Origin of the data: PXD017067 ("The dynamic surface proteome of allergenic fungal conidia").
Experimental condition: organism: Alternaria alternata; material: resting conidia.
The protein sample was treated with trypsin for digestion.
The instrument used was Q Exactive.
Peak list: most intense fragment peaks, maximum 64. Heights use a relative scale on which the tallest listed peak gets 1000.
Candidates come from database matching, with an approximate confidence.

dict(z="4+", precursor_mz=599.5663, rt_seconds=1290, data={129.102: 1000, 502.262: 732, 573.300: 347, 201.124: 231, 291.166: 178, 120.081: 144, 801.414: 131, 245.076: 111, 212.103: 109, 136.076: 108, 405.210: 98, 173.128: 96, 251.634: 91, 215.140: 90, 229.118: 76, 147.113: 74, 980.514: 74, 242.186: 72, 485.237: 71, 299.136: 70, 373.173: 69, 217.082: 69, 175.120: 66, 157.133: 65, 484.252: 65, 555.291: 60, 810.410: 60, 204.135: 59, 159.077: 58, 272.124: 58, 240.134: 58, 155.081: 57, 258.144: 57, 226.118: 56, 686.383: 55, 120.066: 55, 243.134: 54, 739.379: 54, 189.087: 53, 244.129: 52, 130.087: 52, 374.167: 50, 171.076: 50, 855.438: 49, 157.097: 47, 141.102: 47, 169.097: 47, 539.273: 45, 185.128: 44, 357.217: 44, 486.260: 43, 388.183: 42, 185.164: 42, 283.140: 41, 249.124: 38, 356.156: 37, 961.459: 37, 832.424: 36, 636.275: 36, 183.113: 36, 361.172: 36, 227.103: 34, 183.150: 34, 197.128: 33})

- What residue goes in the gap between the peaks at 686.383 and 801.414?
  The spacing comes out at 115.031. That corresponds to aspartate (D), residue mass 115.027.

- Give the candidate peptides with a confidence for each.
  LKDELTGHDKTVTGVDIAPNSGK
Assignment confidence: 99%
Close rivals: none close

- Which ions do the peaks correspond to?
  y1-H2O 129.10, y1-NH3 130.09, y1 147.11, y2 204.14, internal VTG-H2O 240.13, b2 242.19, y5++ 251.63, internal VTG 258.14, internal GVD 272.12, internal APN 283.14, y3 291.17, internal PNS 299.14, internal PNSG 356.16, b3 357.22, internal KDE 373.17, y4-NH3 388.18, y4 405.21, y5-H2O 484.25, y5-NH3 485.24, b4 486.26, y5 502.26, y21++++ 539.27, y6-H2O 555.29, y6 573.30, y7 686.38, b14-H2O++ 739.38, y8 801.41, b16++ 855.44